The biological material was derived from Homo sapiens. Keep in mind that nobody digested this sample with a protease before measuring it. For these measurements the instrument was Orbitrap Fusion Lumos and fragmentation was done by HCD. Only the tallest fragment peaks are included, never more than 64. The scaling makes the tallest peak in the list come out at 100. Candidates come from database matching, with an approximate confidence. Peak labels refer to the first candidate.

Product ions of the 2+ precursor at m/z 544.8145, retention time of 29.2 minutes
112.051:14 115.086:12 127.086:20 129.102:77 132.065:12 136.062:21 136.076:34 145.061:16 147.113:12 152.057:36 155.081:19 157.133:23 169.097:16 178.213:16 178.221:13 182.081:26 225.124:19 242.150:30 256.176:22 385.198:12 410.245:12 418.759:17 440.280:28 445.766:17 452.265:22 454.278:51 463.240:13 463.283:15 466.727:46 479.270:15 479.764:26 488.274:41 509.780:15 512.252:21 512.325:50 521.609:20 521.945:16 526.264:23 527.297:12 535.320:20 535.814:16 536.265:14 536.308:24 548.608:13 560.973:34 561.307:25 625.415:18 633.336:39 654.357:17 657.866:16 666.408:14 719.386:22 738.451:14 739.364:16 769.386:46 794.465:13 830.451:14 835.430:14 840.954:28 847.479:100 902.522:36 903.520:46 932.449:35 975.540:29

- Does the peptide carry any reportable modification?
  No reportable modification.

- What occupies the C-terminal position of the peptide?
  Tyrosine, Y.

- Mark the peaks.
  - 847.479: y7
- 454.278: b8++
- 488.274: y8++
- 136.076: imm. Y
- 242.150: b2
- 975.540: y8
- 479.764: y8-NH3++
- 182.081: y1
- 719.386: y6
- 225.124: b2-NH3
- 625.415: b5
- 445.766: b8-NH3++
- 418.759: b7++
- 535.814: parent-H2O++
- 830.451: y7-NH3
- 410.245: b7-NH3++

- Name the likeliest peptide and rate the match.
  IQKRVPNAY (confident)

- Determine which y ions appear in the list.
  y1, y6, y7 and y8.